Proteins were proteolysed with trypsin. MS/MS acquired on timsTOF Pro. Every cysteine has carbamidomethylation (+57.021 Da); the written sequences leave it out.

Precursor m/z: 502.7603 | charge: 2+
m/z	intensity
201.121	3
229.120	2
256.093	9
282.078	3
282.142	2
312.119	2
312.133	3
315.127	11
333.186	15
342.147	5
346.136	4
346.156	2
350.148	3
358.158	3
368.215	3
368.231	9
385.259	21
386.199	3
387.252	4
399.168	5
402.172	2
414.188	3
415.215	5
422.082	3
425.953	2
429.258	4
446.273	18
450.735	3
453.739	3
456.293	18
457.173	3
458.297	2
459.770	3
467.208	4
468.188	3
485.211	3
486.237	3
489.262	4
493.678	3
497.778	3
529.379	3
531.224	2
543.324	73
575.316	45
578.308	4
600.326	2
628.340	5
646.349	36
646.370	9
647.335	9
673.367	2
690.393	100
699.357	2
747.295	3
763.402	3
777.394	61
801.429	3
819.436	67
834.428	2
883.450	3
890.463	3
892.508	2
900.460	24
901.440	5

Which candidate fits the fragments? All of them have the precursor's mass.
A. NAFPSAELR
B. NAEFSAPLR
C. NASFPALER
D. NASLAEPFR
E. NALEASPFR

Pick B, NAEFSAPLR.

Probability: 99%
Peak annotations: 385.259 y3 | 456.293 y4 | 543.324 y5 | 690.393 y6 | 819.436 y7 | 315.127 b3 | 368.231 y3-17 | 673.367 y6-17 | 801.429 y7-18 | 531.224 b5-18